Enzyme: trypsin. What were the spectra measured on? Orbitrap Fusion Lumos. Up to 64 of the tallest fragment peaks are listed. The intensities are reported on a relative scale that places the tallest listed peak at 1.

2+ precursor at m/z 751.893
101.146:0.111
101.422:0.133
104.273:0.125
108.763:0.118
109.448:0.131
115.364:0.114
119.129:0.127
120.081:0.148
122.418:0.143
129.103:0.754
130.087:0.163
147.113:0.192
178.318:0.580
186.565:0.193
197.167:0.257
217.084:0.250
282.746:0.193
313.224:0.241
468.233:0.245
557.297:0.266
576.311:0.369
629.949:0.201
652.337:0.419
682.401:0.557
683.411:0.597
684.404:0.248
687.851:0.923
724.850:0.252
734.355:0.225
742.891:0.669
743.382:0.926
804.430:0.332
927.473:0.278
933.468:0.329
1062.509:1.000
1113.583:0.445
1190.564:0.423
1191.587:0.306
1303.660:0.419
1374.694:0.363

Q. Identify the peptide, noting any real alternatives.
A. KALQEEIDRESGK
Reliability: almost certain, 99%
Runners-up: none found

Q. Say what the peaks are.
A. 1062.51 y9, 743.38 precursor-NH3^2, 687.85 y12^2, 129.10 y1-H2O, 742.89 precursor-H2O^2, 1190.56 y10, 1303.66 y11, 652.34 y11^2, 576.31 y5, 1374.69 y12, 804.43 y7, 933.47 y8, 927.47 b8, 217.08 int(ES), 313.22 b3, 147.11 y1, 130.09 y1-NH3

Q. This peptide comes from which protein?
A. Lysine-rich nucleolar protein 1 (KNOP1, Q1ED39), residues 333 to 345.

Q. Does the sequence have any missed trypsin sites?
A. The sequence shows 2: after K1 and R9.

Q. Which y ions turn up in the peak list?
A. y1, y5, y7, y8, y9, y10, y11 and y12.

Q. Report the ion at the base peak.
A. The peak at m/z 1062.509 comes from y9, that is, the last 9 residues (EEIDRESGK), charge 1+.